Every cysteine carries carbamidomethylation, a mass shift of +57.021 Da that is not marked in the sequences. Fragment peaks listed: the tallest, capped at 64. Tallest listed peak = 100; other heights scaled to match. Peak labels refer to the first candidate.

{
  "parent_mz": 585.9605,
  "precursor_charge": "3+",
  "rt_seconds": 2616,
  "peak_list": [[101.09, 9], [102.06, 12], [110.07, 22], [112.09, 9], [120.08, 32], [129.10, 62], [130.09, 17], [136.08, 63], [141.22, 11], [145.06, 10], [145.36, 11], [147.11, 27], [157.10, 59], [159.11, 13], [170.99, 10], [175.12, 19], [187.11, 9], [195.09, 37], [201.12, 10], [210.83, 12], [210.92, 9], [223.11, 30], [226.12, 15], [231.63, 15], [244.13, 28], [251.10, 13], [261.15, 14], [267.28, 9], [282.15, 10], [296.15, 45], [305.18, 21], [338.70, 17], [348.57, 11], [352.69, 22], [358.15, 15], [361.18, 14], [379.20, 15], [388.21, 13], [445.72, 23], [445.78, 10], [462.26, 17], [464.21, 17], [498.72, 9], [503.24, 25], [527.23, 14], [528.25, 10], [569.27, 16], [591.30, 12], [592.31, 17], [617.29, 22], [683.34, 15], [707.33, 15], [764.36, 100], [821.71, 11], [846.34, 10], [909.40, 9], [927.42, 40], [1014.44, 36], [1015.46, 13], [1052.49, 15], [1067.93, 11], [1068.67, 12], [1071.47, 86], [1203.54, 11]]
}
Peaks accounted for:
- y1, 147.11
- y2, 261.15
- y9, 1052.49
- b4, 462.26
- b4^2, 231.63
- b5, 591.30
- b5^2, 296.15
- b6^2, 352.69
- b7^2, 388.21
- b8^2, 445.72
- b9^2, 503.24
- b11^2, 617.29
- y1-H2O, 129.10
- y1-NH3, 130.09
- y2-NH3, 244.13
- y12-H2O^2, 707.33
- imm. E, 102.06
- imm. H, 110.07
- imm. R-NH3, 112.09
- imm. Y, 136.08
Sequence: RPAHELAN[Deamidated]DVEYVNK, 98%
Elemental formula: C76H118N22O26 | Share of listed intensity explained: 36% | Precursor neutral mass: 1754.860 Da | Stretches of unproven order: R1-H4, V10-E11, Y12-V13

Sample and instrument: Species: Marchantia polymorpha. Experimental condition: run type: fraction series; material: thallus with rhizoids; pooled conditions: Tak-1, Tak-2, Mpfer-1, Mpmri-1; extract: strong cation exchange fractionation; fraction: SCX fraction 8. The digestion used trypsin. Setup: Q Exactive Plus, HCD.